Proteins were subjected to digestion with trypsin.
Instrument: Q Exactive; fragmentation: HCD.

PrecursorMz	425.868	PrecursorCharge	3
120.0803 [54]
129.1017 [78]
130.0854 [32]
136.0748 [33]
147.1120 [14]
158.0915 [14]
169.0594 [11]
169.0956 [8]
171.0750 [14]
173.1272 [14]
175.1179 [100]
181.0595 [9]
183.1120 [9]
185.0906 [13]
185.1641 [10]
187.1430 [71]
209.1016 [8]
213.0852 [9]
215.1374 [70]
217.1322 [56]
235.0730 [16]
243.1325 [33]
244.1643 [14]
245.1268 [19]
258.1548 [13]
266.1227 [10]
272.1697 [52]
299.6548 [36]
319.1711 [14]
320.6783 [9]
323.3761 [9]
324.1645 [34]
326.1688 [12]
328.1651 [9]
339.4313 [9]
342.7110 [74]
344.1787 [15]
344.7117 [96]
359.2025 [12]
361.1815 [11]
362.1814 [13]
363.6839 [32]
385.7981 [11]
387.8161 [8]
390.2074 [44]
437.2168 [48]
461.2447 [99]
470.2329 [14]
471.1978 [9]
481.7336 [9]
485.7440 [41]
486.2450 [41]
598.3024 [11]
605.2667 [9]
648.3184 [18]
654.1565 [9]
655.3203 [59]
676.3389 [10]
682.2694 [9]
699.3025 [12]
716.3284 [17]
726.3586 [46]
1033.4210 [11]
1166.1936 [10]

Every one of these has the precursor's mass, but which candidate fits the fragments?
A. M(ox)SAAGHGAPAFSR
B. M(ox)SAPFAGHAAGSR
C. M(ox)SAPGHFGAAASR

M(ox)SAPFAGHAAGSR, choice B.

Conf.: firm
Peak assignments:
120.0803	imm(F)
158.0915	y(1)-NH3
171.0750	b(2)-CH4SO
175.1179	y(1)
235.0730	b(2)
266.1227	int AGH
299.6548	y(6)²⁺
319.1711	y(3)
324.1645	y(10)³⁺
328.1651	y(7)²⁺
363.6839	y(8)²⁺
390.2074	y(4)
437.2168	y(9)²⁺
461.2447	y(5)
485.7440	y(10)²⁺
486.2450	y(10)²⁺ iso1
598.3024	y(6)
655.3203	y(7)
726.3586	y(8)